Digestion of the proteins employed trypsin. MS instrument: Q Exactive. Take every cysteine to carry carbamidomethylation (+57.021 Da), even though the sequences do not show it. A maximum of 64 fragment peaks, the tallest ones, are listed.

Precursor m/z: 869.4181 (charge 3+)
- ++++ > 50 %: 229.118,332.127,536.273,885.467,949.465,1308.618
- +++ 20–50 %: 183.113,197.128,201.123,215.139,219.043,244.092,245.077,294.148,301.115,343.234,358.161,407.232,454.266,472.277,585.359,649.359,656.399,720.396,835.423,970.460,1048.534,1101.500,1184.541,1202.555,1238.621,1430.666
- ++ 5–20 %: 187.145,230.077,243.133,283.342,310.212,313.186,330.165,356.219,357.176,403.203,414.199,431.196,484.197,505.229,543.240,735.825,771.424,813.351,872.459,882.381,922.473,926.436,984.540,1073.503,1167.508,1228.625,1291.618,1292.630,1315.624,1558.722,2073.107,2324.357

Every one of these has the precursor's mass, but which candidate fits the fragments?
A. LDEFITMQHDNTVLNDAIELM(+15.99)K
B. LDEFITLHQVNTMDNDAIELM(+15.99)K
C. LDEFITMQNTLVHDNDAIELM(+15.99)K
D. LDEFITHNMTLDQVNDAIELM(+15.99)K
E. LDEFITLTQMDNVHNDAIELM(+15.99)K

Select D (LDEFITHNMTLDQVNDAIELM(+15.99)K). In terms of matched b and y ions, the counts are 10 for A, 10 for B, 10 for C, 18 for D and 10 for E.

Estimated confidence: 99%
Annotation:
187.145  int(IT-28)
197.128  int(IT-18)
201.123  a2
215.139  int(IT)
229.118  b2
230.077  int(ND)
243.133  int(IE)
244.092  int(DQ)
245.077  int(DE)
294.148  y2
301.115  int(NDA)
330.165  a3
343.234  y3-64
356.219  int(IEL)
357.176  int(LDQ)
358.161  b3
407.232  y3
414.199  int(NDAI)
472.277  y4-64
484.197  int(THNM)
505.229  b4
536.273  y4
585.359  y5-64
649.359  y5
656.399  y6-64
720.396  y6
771.424  y7-64
835.423  y7
885.467  y8-64
949.465  y8
970.460  b8
984.540  y9-64
1048.534  y9
1073.503  a9
1101.500  b9
1184.541  b10-18
1202.555  b10
1291.618  y11
1292.630  y11 13C
1315.624  b11
1430.666  b12
1558.722  b13